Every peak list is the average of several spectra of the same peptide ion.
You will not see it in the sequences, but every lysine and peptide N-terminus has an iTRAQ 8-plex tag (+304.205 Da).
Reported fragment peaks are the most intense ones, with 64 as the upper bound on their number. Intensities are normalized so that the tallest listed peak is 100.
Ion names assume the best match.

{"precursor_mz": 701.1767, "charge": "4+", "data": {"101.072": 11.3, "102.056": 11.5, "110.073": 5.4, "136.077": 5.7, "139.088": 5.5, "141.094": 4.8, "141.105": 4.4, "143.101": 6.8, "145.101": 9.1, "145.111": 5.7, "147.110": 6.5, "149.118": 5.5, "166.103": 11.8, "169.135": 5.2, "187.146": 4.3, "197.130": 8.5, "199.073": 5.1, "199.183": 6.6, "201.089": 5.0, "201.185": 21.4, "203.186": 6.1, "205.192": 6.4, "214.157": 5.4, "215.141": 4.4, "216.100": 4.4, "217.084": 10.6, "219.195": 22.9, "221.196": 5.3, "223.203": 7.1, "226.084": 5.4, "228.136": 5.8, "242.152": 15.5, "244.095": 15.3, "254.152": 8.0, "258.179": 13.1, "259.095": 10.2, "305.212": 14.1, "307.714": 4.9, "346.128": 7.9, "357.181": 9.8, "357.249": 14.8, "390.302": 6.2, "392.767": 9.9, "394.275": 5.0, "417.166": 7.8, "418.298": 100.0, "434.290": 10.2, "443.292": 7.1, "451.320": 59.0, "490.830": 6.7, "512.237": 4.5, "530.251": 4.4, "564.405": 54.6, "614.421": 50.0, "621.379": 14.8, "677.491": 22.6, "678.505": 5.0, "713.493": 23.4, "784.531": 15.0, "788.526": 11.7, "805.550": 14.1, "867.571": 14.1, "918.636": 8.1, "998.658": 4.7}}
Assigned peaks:
y1 +K 451.320
y2 +L 564.405
y3 +I 677.491
y4 +Q 805.550
y5 +I 918.636
b1 +L 418.298
b3 +PV 614.421
b4 +V 713.493
b5 +A 784.531
b7 +TL 998.658
y1-NH3 434.290
y4-NH3 788.526
b6-H2O 867.571
a1 390.302
internal PV-CO 169.135
internal TL-CO 187.146
internal PV 197.130
internal SE-H2O 199.073
internal EA 201.089
internal IQ-CO 214.157
internal TL 215.141
internal NE-CO 216.100
internal SE 217.084
internal NE-H2O 226.084
internal LN 228.136
internal IQ 242.152
internal NE 244.095
internal EE 259.095
internal SEE 346.128
internal LNE 357.181
internal SEEA 417.166
Q immonium 101.072
E immonium 102.056
cleaved tag 305.212
y3 iso1 678.505
Proposed sequence: LPVVATLNELSEEALIQILK
Certainty: very high, 99%
Modifications: only the fixed ones | Monoisotopic mass: 2800.6775 Da | Intensity explained: 70% | Bond coverage: 10 of 19 | Protein match: ATP-dependent Clp protease ATP-binding subunit ClpX (clpX, P0A6H1) | Protein positions: 308-327 | Species: Escherichia coli

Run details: Species: Escherichia coli. Fragmentation = HCD.